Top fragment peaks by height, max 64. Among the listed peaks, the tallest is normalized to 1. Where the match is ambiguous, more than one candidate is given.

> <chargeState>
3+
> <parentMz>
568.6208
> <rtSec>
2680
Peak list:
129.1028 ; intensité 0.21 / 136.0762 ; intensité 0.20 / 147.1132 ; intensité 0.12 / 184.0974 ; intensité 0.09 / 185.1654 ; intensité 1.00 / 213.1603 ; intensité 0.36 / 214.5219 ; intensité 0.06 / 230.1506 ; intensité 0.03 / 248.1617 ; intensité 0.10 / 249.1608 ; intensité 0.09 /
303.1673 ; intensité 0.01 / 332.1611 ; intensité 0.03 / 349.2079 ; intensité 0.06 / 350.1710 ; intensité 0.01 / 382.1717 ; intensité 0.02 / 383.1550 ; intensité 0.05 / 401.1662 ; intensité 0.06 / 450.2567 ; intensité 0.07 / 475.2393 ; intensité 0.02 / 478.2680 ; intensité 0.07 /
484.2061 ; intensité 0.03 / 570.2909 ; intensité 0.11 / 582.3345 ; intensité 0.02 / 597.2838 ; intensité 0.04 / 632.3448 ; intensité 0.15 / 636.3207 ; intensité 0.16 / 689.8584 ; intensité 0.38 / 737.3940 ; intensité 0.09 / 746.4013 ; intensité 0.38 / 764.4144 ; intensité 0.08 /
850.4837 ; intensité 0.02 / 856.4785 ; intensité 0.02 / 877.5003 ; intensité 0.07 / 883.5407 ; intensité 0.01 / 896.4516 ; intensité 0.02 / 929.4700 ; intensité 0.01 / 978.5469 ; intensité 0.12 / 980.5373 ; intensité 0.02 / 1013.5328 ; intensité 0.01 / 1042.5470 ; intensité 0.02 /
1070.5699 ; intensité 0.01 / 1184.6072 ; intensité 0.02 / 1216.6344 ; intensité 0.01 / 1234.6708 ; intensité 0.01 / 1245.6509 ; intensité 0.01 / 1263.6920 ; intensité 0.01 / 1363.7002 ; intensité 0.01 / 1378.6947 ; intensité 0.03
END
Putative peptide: LYNENGYLMKPYAK
Estimated probability: 90%
Not ruled out: nothing close
Theoretical neutral mass: 1702.8389 Da
Precursor mass error: +1.0 ppm
Matched intensity: 19%
Bonds covered: 7 of 13
Stretches of unproven order: L1-E4, M9-K10, P11-A13
Peaks accounted for: 129.1028 [y1-H2O], 136.0762 [imm. Y], 147.1132 [y1], 249.1608 [a2], 737.3940 [y6], 478.2680 [y4], 850.4837 [y7], 1184.6072 [y10], 1013.5328 [y8], 1070.5699 [y9]

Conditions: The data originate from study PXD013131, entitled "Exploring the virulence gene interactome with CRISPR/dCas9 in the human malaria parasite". Sample: Plasmodium falciparum 3D7. Conditions of this sample: strain: 3D7. enzyme=trypsin. Spectra from Q Exactive HF-X, fragmentation method HCD.